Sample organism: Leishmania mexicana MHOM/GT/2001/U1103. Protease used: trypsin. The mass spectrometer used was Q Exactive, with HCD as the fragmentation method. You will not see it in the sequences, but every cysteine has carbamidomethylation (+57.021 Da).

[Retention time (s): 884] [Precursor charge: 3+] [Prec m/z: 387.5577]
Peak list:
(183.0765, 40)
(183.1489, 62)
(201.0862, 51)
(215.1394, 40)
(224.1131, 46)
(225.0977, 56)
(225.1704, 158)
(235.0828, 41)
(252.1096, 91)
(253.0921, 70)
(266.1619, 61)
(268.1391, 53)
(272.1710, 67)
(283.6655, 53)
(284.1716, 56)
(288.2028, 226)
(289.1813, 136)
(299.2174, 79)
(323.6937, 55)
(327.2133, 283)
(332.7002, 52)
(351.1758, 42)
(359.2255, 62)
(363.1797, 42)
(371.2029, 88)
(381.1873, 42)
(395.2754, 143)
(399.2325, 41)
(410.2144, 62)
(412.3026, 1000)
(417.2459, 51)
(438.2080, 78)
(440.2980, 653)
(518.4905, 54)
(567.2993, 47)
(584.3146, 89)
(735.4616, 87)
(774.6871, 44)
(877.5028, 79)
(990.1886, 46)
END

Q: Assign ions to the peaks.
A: 412.3026 [a4+]; 440.2980 [b4+]; 327.2133 [b3+]; 289.1813 [b5++]; 584.3146 [y5+]; 877.5028 [b8+]; 299.2174 [a3+]; 438.2080 [HSVN internal]; 266.1619 [y2-H2O+]; 284.1716 [y2+]; 323.6937 [b6-H2O++]; 332.7002 [b6++]; 381.1873 [y3-NH3+]; 351.1758 [VNH internal]

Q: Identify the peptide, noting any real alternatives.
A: RIGIHSVNHK 90%

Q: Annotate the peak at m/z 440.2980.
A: At m/z 440.2980: b4+, corresponding to the first 4 residues (RIGI), charge 1+.